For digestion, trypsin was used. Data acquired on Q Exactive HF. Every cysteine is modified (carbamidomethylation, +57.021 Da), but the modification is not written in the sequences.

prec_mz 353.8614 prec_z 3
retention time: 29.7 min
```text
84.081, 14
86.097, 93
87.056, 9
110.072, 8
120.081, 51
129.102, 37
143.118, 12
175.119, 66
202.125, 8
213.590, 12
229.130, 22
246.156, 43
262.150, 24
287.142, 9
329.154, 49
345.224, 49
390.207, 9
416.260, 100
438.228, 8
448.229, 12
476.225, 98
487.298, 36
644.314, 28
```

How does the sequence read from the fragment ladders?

The 3+ precursor at m/z 353.8614 corresponds to a neutral mass of 1058.562 Da.

y series, read from the C-terminus, starting from water plus a proton (19.018):
y1 175.119: +156.101 = R
y2 246.156: +71.037 = A
y3 345.224: +99.068 = V
y4 416.260: +71.036 = A
y5 487.298: +71.038 = A
The last y ion falls 572.27 short of MH+, which corresponds to an unassigned stretch

b ions: N-terminus first, starting mass one proton (1.007):
b? 329.154: +328.147 = an unassigned stretch
b? 476.225: +147.071 = F
b? 644.314: +168.089 = possibly A + P

b 476.225 plus y 487.298 differs from the neutral mass plus two protons by 97.05 = P

These steps get as far as {328.147}FPAAVAR, leaving the gaps open.

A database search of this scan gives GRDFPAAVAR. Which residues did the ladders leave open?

- GRD: calculated 328.150, observed 328.147
Total: 1058.562 Da calculated, 1058.562 Da from the precursor.

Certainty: very strong, 99%
Annotated peaks:
- 120.08: imm F
- 175.12: y1
- 229.13: y2-NH3
- 246.16: y2
- 287.14: b5++
- 329.15: b3
- 345.22: y3
- 416.26: y4
- 448.23: a4
- 476.23: b4
- 487.30: y5
- 644.31: b6